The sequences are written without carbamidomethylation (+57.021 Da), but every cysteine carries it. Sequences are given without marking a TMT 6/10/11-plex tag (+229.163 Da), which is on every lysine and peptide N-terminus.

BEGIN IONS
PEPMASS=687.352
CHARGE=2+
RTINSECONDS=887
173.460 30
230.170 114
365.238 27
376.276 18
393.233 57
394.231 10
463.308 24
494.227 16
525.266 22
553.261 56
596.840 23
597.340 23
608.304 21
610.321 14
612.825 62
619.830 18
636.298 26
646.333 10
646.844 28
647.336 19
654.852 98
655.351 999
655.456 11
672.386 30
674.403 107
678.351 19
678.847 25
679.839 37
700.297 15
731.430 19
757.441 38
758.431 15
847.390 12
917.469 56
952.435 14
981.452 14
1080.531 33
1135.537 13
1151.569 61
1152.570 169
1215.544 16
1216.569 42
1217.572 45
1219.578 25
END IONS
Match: YCM(ox)PNSK
Reliability: secure
Share of listed intensity explained: 64%
Bond coverage: 5 of 6
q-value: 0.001
Residues whose order the peaks leave open: P4-N5
Fragment ions: 376.276 [y1] | 463.308 [y2] | 674.403 [y4] | 393.233 [b1] | 553.261 [b2] | 700.297 [b3] | 757.441 [y5-CH4SO] | 917.469 [y6-CH4SO] | 636.298 [b3-CH4SO] | 847.390 [b5-CH4SO] | 365.238 [a1] | 525.266 [a2] | 655.351 [precursor-CH4SO 2+] | 678.351 [precursor-H2O 2+] | 678.847 [precursor-NH3 2+] | 230.170 [tag ion]

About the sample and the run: Sample organism: Arabidopsis thaliana. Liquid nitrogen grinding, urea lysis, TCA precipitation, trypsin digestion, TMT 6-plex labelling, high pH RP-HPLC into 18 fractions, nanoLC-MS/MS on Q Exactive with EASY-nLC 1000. Conditions of this sample: material: seedling. Proteins were cut into peptides with trypsin. Fragment spectra were generated by HCD and measured on Q Exactive.